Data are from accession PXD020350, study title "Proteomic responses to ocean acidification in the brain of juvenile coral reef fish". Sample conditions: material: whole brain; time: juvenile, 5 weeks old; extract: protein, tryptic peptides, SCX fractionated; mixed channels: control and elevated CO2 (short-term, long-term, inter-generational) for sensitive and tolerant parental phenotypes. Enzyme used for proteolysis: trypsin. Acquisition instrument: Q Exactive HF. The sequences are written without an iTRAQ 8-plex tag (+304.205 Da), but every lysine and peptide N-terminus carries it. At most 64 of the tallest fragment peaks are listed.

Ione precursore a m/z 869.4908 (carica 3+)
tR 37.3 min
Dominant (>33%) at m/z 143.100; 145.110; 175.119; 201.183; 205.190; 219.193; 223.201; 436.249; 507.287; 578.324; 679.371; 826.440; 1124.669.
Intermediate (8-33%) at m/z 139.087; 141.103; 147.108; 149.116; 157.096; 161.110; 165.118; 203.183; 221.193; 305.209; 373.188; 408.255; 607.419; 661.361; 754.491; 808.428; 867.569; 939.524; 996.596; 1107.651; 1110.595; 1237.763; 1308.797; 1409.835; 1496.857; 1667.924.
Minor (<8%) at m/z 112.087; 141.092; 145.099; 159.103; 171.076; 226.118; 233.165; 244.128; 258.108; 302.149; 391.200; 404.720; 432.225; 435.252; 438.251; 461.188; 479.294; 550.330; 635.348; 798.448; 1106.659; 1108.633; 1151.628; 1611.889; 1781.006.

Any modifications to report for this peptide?
None.

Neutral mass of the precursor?
From (m/z − 1.00728) × 3 we get 2605.451 Da.

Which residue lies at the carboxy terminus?
R, arginine.

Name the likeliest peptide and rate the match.
MAATFIGNSTAIQELFKR 0.99

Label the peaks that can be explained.
y1+ at 175.119, y2+ at 607.419, y3+ at 754.491, y4+ at 867.569, y5+ at 996.596, y6+ at 1124.669, y7+ at 1237.763, y8+ at 1308.797, y9+ at 1409.835, y10+ at 1496.857, y12+ at 1667.924, y13+ at 1781.006, b1+ at 436.249, b2+ at 507.287, b3+ at 578.324, b4+ at 679.371, b5+ at 826.440, b6+ at 939.524, b8+ at 1110.595, y6-H2O+ at 1106.659, y6-NH3+ at 1107.651, b4-H2O+ at 661.361, b5-H2O+ at 808.428, a1+ at 408.255, a2+ at 479.294, a3+ at 550.330, a5+ at 798.448, int. AAT-H2O at 226.118, int. AAT at 244.128, int. QE at 258.108, int. FIGN at 432.225, imm R-NH3 at 112.087, tag ion at 305.209